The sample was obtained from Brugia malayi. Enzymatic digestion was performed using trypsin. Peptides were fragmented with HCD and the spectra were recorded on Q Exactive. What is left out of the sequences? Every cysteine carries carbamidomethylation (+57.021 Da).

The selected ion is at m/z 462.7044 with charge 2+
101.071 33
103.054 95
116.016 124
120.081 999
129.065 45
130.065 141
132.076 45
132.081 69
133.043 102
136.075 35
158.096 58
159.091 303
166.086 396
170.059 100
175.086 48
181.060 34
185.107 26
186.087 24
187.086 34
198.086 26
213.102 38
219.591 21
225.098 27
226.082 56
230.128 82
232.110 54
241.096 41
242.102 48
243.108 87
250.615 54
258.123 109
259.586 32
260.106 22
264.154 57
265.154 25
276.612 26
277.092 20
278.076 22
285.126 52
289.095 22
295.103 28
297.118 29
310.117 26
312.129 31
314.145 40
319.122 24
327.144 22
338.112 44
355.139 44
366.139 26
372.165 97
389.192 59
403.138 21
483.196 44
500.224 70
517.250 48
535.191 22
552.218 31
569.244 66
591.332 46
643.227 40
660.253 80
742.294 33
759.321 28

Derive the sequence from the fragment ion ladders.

At charge 2+, a precursor m/z of 462.7044 gives a neutral mass of 923.394 Da.

Take a proton (1.007) as the start and read the b series from the N-terminus:
b2 258.123: +257.116 = a gap that could be A + W, or E + Q
b3 372.165: +114.042 = N
b4 500.224: +128.059 = Q
b5 660.253: +160.029 = C(+57.02)
b6 759.321: +99.068 = V
Subtract the last b ion from the whole peptide (MH+, less water): 147.07 = F

Together the steps give [257.116 Da]NQCVF, with each open stretch written as its mass.

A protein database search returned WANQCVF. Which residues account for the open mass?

257.116 Da is WA, whose residues add up to 257.116.
Calculated mass 923.396 Da; observed 923.394 Da.

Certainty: 98%
What each peak is: 120.081 immonium F, 166.086 y1, 159.091 immonium W, 258.123 b2, 133.043 immonium C(cam), 372.165 b3, 243.108 int NQ, 230.128 a2, 660.253 b5, 500.224 b4, 232.110 int CV-28, 355.139 b3-17, 483.196 b4-17, 314.145 int ANQ, 643.227 b5-17, 101.071 immonium Q, 742.294 b6-17, 759.321 b6, 265.154 y2, 186.087 int AN, 260.106 int CV, 289.095 int QC, 403.138 int NQC